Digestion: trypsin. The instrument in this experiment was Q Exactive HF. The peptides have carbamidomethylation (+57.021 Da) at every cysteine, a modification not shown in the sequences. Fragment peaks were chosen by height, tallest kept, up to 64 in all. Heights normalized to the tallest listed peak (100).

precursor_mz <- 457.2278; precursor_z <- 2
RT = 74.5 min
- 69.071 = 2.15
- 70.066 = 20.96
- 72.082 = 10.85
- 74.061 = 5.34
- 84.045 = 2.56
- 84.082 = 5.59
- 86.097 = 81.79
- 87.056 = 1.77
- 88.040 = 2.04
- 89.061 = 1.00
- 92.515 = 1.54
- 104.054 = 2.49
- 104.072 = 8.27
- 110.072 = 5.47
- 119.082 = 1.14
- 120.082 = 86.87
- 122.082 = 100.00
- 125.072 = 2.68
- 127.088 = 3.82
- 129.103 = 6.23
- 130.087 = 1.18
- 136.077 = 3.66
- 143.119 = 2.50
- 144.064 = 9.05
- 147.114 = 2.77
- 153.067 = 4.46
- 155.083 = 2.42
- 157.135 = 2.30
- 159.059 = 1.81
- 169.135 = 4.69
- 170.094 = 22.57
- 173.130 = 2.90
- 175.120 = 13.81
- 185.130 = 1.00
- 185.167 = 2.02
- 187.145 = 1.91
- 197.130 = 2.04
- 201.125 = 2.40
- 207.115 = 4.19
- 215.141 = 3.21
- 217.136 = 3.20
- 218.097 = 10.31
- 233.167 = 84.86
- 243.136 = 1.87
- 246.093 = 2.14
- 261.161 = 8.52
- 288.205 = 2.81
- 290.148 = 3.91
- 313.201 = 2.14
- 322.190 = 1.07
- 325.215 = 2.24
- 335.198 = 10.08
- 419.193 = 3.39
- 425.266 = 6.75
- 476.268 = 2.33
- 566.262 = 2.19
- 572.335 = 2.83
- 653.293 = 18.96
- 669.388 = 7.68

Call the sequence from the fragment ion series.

Precursor m/z 457.2278, charge 2+, neutral mass 912.441 Da.

y ions, from the C-terminus, starting at water plus a proton (19.018):
y1 175.120: +156.102 = R
y2 290.148: +115.028 = D
y3 419.193: +129.045 = E
y4 566.262: +147.069 = F
y5 653.293: +87.031 = S
Final y -> MH+: 260.16 = maybe F + L/I; order not shown

Combined: <260.16>SFEDR. These steps give only the mass of each gap.

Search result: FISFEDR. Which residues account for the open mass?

The gap of 260.16 is FI, calculated 260.152.
Calculated mass 912.434 Da; observed 912.441 Da.

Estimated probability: 98%
Peak assignments: 84.045 imm(E-18); 86.097 imm(L/I); 88.040 imm(D); 120.082 imm(F); 173.130 int(IS-28); 175.120 y1; 201.125 int(IS); 233.167 a2; 261.161 b2; 290.148 y2; 419.193 y3; 566.262 y4; 653.293 y5